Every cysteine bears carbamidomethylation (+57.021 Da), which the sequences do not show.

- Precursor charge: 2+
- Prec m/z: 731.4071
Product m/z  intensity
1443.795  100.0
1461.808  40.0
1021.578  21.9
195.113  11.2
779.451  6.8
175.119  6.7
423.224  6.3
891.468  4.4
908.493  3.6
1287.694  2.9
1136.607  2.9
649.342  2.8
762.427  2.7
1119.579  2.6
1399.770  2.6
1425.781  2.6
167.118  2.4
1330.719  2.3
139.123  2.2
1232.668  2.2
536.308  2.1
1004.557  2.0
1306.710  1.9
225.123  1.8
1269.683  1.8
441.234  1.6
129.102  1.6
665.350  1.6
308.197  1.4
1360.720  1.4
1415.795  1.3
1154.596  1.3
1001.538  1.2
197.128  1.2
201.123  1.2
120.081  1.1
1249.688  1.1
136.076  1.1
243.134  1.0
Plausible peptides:
1. [Acetyl]-LGLDIEIATYRR	moderate
Annotation: 1461.81 parent | 1021.58 y8 | 195.11 b2-H2O | 779.45 y6 | 175.12 y1 | 423.22 b4-H2O | 891.47 y7-NH3 | 908.49 y7 | 1287.69 b11 | 1136.61 y9 | 649.34 y5-NH3 | 762.43 y6-NH3 | 1119.58 y9-NH3 | 1232.67 y10-NH3 | 536.31 b5-H2O | 1004.56 y8-NH3 | 1306.71 y11 | 1269.68 b11-H2O | 441.23 b4 | 665.35 b6-H2O | 308.20 b3-H2O | 1249.69 y10 | 136.08 imm(Y)

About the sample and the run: The biological material was derived from Homo sapiens. Proteolytic enzyme: trypsin. The mass spectrometer was Orbitrap Exploris 480. The software merged each recognised isotope cluster into one peak at charge 1.